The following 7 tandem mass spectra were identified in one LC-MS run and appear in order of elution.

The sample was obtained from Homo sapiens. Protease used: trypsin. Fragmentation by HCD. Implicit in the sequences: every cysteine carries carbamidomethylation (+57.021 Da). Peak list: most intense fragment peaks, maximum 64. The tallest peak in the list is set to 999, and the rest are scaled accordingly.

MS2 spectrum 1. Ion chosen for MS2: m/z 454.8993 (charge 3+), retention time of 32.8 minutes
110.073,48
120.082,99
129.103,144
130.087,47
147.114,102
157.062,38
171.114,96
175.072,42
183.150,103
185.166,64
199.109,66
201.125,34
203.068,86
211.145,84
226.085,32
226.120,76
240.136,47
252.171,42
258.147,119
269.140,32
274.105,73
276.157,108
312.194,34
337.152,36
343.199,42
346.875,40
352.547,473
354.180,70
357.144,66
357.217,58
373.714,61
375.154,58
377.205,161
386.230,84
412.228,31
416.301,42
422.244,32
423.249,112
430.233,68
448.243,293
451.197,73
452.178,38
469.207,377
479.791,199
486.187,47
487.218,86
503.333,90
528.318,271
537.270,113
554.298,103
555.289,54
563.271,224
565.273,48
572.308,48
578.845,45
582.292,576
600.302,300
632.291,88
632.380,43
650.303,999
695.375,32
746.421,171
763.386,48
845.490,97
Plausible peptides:
1) ENKDLISDATEK [high, 99%]
Elemental formula: C56H95N15O24
Precursor error: +6.3 ppm
Measured neutral mass: 1361.676 Da
Order taken from the database: E1-D4
Assignments: 129.103 y1-H2O; 130.087 y1-NH3; 147.114 y1; 175.072 internal SD-CO; 201.125 internal IS; 203.068 internal SD; 226.085 b2-H2O; 258.147 y2-H2O; 274.105 internal SDA; 276.157 y2; 354.180 b3-H2O; 357.217 internal KDL; 375.154 internal SDAT; 377.205 y3; 430.233 y4-H2O; 448.243 y4; 469.207 b4-H2O; 487.218 b4; 563.271 y5; 572.308 a5; 582.292 b5-H2O; 600.302 b5; 632.291 y6-H2O; 650.303 y6; 695.375 b6-H2O; 763.386 y7

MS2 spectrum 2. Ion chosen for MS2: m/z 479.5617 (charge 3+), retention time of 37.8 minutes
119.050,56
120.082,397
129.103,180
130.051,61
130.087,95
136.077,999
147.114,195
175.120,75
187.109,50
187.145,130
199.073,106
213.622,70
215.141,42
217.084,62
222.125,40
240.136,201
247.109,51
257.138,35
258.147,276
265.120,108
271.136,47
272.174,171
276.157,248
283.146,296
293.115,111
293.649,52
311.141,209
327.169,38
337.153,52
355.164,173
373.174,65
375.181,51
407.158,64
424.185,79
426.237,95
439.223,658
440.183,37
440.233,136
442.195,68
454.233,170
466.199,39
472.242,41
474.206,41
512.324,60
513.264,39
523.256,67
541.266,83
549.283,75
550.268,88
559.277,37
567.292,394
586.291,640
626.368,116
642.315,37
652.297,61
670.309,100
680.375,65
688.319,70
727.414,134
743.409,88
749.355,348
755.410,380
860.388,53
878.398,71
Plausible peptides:
1) EKDVSEYFYEK [high, 99%]
Elemental formula: C66H93N13O23
Precursor error: +8.7 ppm
Measured neutral mass: 1435.663 Da
Order taken from the database: E1-K2
Assignments: 120.082 imm. F; 129.103 y1-H2O; 130.087 y1-NH3; 136.077 imm. Y; 147.114 y1; 187.109 internal VS; 199.073 internal SE-H2O; 217.084 internal SE; 240.136 b2-H2O; 258.147 b2; 265.120 internal EY-CO; 271.136 b5-H2O++; 276.157 y2; 283.146 internal YF-CO; 293.115 internal EY; 293.649 y4++; 311.141 internal YF; 355.164 b3-H2O; 373.174 b3; 375.181 y5++; 439.223 y3; 440.183 internal EYF; 454.233 b4-H2O; 472.242 b4; 474.206 internal YFY; 541.266 b5-H2O; 559.277 b5; 586.291 y4; 670.309 b6-H2O; 688.319 b6; 749.355 y5; 860.388 y6-H2O; 878.398 y6

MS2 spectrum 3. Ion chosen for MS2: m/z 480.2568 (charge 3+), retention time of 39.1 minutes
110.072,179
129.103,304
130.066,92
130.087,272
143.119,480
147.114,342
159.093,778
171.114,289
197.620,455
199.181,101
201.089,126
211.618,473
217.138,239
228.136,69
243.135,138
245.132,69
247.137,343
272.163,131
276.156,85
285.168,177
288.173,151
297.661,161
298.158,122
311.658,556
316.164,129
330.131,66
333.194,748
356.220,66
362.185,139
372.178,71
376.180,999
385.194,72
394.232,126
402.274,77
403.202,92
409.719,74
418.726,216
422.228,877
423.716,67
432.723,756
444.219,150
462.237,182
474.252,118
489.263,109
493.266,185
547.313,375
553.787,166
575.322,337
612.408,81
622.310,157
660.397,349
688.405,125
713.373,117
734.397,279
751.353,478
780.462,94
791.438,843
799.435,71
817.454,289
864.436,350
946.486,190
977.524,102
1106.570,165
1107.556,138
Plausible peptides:
1) RQHAEELLEWK [high, 99%]
Elemental formula: C64H99N19O19
Precursor error: +8.4 ppm
Measured neutral mass: 1437.749 Da
Order taken from the database: R1-Q2
Assignments: 110.072 imm. H; 129.103 y1-H2O; 130.087 y1-NH3; 147.114 y1; 159.093 imm. W; 201.089 internal AE; 211.618 b3++; 243.135 internal EL; 247.137 b4++; 285.168 b2; 311.658 b5++; 316.164 y2-NH3; 330.131 internal AEE; 333.194 y2; 356.220 internal ELL; 372.178 internal EEL; 376.180 b6++; 394.232 a3; 422.228 b3; 423.716 b7-H2O++; 432.723 b7++; 462.237 y3; 474.252 precursor-H2O+++; 489.263 b8++; 493.266 b4; 553.787 b9++; 575.322 y4; 622.310 b5; 688.405 y5; 751.353 b6; 799.435 y6-H2O; 817.454 y6; 864.436 b7; 946.486 y7; 977.524 b8; 1106.570 b9

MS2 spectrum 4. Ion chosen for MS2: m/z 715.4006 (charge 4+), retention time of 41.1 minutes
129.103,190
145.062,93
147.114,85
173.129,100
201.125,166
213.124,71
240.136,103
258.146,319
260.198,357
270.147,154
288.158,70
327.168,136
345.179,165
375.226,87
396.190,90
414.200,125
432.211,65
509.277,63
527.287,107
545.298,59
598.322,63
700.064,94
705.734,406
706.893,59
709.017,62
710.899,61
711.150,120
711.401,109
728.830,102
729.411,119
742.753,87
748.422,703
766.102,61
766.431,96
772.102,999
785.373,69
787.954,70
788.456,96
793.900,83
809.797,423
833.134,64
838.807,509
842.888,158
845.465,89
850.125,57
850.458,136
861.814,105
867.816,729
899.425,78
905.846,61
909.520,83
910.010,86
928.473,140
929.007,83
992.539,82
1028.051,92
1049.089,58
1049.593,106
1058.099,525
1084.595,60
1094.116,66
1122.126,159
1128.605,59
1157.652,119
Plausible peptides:
1) SGLSSLAGAPSLKDSESKRGNTVLKDLK [high, 99%]
Elemental formula: C121H212N36O43
Precursor error: +7.8 ppm
Measured neutral mass: 2857.573 Da
Order taken from the database: S1-G2, P10-S11, S15-K25
Assignments: 129.103 y1-H2O; 145.062 b2; 147.114 y1; 173.129 internal LS-CO; 201.125 internal LS; 240.136 b3-H2O; 258.146 b3; 260.198 y2; 270.147 internal LSS-H2O; 288.158 internal LSS; 327.168 b4-H2O; 345.179 b4; 375.226 y3; 414.200 b5-H2O; 432.211 b5; 527.287 b6-H2O; 545.298 b6; 598.322 b7-H2O; 705.734 y19+++; 710.899 precursor-H2O++++; 711.150 precursor-NH3++++; 711.401 precursor-NH3++++ isotope; 729.411 y20+++; 748.422 y21+++; 772.102 y22+++; 787.954 y14++; 788.456 y14++ isotope; 809.797 y23+++; 838.807 y24+++; 845.465 y15++; 867.816 y25+++; 909.520 y16++; 928.473 b11; 1049.089 y19-H2O++; 1049.593 y19-NH3++; 1058.099 y19++; 1122.126 y21++; 1157.652 y22++

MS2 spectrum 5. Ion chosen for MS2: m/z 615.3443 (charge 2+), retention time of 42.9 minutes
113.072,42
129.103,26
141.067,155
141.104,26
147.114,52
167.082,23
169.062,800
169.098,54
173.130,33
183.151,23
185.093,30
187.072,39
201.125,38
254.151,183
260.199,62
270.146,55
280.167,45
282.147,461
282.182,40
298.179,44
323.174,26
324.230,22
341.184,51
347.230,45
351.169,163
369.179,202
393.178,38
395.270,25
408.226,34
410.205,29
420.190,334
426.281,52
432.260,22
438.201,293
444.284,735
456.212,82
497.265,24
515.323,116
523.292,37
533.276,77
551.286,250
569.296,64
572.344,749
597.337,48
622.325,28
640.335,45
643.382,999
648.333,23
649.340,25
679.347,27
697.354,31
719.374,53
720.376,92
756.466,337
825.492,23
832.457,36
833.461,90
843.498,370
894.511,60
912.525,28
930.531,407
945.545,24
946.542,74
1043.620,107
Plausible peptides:
1) (ac)-SGLSSLAGAPSLK [high, 99%]
Elemental formula: C53H92N14O19
Precursor error: +6.3 ppm
Measured neutral mass: 1228.674 Da
Order taken from the database: S1-G2
Assignments: 129.103 y1-H2O; 141.104 internal AP-CO; 147.114 y1; 167.082 internal PS-H2O; 169.062 b2-H2O; 169.098 internal AP; 173.130 internal LS-CO; 185.093 internal PS; 187.072 b2; 201.125 internal LS; 260.199 y2; 280.167 internal PSL-H2O; 282.147 b3-H2O; 298.179 internal PSL; 347.230 y3; 369.179 b4-H2O; 444.284 y4; 456.212 b5-H2O; 515.323 y5; 569.296 b6-H2O; 572.344 y6; 640.335 b7-H2O; 643.382 y7; 697.354 b8-H2O; 756.466 y8; 825.492 y9-H2O; 843.498 y9; 912.525 y10-H2O; 930.531 y10; 1043.620 y11

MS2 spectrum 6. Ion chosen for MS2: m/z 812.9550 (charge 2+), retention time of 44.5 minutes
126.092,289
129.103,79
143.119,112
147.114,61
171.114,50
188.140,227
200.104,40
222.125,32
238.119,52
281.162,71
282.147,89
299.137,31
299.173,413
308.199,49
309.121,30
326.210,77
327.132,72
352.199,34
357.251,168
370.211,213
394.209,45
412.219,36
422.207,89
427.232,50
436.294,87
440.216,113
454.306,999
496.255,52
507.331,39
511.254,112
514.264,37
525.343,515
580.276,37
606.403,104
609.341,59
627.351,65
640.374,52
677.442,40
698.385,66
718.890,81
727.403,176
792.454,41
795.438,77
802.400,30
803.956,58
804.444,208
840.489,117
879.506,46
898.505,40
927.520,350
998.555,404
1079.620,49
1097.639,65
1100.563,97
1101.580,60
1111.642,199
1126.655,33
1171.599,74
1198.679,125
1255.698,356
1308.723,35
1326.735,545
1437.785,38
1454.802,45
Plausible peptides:
1) (ac)-KQAGSLASLSDAPPLK [high, 99%]
Elemental formula: C71H121N19O24
Precursor error: +7.5 ppm
Measured neutral mass: 1623.895 Da
Order taken from the database: P14-L15
Assignments: 129.103 y1-H2O; 143.119 a1; 147.114 y1; 171.114 b1; 200.104 internal QA; 281.162 b2-H2O; 282.147 b2-NH3; 299.173 b2; 308.199 internal PPL; 352.199 b3-H2O; 357.251 y3; 370.211 b3; 427.232 b4; 436.294 y4-H2O; 454.306 y4; 496.255 b5-H2O; 514.264 b5; 525.343 y5; 609.341 b6-H2O; 627.351 b6; 640.374 y6; 698.385 b7; 718.890 y15-H2O++; 727.403 y7; 803.956 precursor-H2O++; 804.444 precursor-NH3++; 840.489 y8; 898.505 b9; 927.520 y9; 998.555 y10; 1100.563 b11; 1111.642 y11; 1171.599 b12; 1198.679 y12; 1255.698 y13; 1308.723 y14-H2O; 1326.735 y14; 1454.802 y15

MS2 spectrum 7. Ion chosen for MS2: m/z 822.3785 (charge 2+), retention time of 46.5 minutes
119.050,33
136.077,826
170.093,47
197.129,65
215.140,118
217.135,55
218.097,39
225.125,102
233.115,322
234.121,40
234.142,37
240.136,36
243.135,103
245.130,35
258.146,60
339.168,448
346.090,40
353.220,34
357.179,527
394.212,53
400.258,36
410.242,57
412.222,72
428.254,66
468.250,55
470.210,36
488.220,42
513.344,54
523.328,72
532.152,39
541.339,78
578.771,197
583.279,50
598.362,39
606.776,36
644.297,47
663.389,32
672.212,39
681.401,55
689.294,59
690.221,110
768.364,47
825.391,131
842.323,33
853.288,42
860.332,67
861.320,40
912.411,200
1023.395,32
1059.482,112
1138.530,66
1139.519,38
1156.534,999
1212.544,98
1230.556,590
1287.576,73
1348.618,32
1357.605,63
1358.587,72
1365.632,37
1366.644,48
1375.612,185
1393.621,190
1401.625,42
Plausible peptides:
1) ELNMPFSGGQDSFSK [high, 99%]
Elemental formula: C71H106N18O25S
Precursor error: +7.7 ppm
Measured neutral mass: 1642.742 Da
Order taken from the database: E1-L2, S7-G8, G9-Q10, S12-K15
Assignments: 215.140 a2; 217.135 internal PF-CO; 225.125 b2-H2O; 243.135 b2; 245.130 internal PF; 339.168 b3-H2O; 357.179 b3; 468.250 y4; 470.210 b4-H2O; 488.220 b4; 578.771 y11++; 583.279 y5; 644.297 y12++; 768.364 y7; 912.411 y9; 1059.482 y10; 1138.530 y11-H2O; 1156.534 y11; 1287.576 y12; 1401.625 y13